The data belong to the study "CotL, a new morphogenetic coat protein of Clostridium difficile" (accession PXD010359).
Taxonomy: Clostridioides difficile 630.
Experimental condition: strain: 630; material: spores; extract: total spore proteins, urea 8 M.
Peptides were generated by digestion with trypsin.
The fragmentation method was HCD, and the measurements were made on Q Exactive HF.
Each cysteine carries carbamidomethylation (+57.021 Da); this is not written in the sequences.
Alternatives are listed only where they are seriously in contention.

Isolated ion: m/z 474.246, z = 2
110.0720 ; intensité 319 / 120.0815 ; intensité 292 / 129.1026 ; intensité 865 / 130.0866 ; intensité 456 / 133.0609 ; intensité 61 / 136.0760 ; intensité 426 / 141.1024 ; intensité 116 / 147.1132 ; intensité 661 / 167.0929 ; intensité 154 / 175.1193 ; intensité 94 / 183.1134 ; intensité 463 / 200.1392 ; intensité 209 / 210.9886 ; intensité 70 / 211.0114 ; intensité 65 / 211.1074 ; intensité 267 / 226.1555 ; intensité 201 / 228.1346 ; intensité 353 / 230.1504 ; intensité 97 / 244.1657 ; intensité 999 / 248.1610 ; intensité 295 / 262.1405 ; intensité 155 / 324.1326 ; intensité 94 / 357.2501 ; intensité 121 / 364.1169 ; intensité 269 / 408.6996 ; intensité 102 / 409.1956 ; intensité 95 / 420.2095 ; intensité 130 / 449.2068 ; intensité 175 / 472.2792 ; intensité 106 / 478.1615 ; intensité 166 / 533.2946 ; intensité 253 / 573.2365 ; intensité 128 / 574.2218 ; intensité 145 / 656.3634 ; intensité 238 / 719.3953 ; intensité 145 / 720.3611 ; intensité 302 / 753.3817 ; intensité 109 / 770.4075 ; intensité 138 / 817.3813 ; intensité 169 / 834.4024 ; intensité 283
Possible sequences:
- LNTM(+15.99)DIPK	99%
Calculated mass: 946.4794 Da
Explained intensity: 64%
Bond coverage: 6 of 7
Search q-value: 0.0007
Measured neutral mass: 946.477 Da
Order not shown by the fragments: T3-M4
Assignments: [(129.1026, "y1-H2O"), (130.0866, "y1-NH3"), (147.1132, "y1"), (200.1392, "a2"), (211.1074, "b2-NH3"), (226.1555, "y2-H2O"), (228.1346, "b2"), (244.1657, "y2"), (357.2501, "y3"), (364.1169, "internal-TM(+15.99)D"), (408.6996, "y7-H2O 2+"), (409.1956, "y7-NH3 2+"), (472.2792, "y4"), (478.1615, "internal-NTM(+15.99)D"), (573.2365, "b5-H2O"), (574.2218, "b5-NH3"), (656.3634, "y6-CH4SO"), (720.3611, "y6"), (770.4075, "y7-CH4SO"), (817.3813, "y7-NH3"), (834.4024, "y7")]